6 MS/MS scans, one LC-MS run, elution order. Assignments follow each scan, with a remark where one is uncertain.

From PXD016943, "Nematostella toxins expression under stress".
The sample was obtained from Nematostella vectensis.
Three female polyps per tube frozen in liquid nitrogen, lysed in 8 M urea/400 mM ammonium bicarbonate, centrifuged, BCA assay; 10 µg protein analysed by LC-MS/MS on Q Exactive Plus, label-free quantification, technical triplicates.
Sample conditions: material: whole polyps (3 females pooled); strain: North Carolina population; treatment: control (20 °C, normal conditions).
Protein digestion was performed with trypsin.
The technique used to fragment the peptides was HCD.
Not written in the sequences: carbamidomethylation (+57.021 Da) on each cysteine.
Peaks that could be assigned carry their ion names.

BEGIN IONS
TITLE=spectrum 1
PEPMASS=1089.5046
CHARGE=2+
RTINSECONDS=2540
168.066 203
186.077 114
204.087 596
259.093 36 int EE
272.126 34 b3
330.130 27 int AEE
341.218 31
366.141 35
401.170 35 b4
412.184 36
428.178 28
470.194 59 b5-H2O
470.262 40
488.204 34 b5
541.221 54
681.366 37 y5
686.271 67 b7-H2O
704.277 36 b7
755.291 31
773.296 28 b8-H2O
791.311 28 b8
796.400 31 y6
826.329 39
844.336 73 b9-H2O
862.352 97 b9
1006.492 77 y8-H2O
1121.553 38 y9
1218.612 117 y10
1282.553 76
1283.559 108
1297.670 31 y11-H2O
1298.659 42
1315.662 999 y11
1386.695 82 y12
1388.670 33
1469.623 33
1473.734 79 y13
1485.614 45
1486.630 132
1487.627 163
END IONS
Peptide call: AAEESSESAPPPVEDENKYK picked at isotope +1, 90%
PTMs: none
Theoretical neutral mass: 2175.9808 Da
Bonds covered: 10 of 19

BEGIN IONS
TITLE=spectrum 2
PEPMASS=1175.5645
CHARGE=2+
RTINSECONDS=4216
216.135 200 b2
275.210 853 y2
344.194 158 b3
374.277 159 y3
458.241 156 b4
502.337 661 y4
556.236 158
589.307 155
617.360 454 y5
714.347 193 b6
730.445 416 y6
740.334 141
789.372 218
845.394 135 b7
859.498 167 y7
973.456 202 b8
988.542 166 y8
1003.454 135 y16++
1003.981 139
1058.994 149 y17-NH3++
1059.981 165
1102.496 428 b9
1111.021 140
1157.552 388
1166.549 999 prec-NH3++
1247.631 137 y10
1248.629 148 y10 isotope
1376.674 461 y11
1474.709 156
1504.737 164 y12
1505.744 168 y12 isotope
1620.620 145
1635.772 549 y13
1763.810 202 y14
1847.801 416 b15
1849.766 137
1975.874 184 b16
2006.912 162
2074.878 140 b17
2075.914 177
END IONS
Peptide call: SKQNQQMQEMQEELDQVKK picked at isotope +1, 90%
PTMs: none
Theoretical neutral mass: 2348.1100 Da
Bonds covered: 15 of 18

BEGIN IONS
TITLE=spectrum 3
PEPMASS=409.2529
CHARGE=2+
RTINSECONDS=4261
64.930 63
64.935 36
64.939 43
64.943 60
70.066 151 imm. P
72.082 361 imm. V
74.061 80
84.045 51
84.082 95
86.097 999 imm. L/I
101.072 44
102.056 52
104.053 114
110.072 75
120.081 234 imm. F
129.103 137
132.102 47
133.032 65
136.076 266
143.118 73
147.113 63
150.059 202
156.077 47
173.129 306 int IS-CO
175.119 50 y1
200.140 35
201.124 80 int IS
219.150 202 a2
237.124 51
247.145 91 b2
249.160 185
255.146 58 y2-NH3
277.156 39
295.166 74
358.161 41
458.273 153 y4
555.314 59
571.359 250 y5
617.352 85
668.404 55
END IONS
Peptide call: VFISVPR, 25%

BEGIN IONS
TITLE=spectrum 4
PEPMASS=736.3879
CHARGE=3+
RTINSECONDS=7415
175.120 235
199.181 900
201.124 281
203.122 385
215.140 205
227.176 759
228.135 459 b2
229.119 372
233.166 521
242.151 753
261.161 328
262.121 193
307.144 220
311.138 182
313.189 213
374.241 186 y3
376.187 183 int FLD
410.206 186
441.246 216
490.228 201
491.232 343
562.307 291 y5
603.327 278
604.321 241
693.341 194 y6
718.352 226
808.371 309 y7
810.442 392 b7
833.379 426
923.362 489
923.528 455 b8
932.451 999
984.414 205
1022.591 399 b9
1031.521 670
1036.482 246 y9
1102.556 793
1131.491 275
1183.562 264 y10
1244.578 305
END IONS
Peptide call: LNVKPEEIVFLDDMGMNLK picked at isotope +2, 99%
PTMs: none
Theoretical neutral mass: 2204.1221 Da
Bonds covered: 9 of 18

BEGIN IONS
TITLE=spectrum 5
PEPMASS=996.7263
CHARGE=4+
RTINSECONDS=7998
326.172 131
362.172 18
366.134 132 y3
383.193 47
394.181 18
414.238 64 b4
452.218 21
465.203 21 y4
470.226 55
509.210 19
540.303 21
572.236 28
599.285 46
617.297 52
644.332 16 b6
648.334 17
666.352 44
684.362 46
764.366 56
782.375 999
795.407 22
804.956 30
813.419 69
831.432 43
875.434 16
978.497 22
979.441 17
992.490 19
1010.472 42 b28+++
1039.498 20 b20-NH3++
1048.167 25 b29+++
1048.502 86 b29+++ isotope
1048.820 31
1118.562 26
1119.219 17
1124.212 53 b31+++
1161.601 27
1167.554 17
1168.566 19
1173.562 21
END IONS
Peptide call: GDKITEEEADAILAGHEDTVKGEVDYNELIDFVM(+15.99)AE picked at isotope +2, 55%

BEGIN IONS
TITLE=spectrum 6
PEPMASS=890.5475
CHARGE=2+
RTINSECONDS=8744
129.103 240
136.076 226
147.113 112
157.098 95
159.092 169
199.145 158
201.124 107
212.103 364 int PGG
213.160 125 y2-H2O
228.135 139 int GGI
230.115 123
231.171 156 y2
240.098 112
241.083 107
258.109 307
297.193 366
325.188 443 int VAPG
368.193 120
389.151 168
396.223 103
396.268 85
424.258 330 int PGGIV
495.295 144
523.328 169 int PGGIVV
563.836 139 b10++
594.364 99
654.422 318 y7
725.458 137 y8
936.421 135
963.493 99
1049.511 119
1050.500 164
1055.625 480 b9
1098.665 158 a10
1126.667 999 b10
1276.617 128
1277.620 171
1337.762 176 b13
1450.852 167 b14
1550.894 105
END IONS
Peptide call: FLDRLPTLVAPGGIVVL, 90%
PTMs: none
Theoretical neutral mass: 1779.0658 Da
Bonds covered: 5 of 16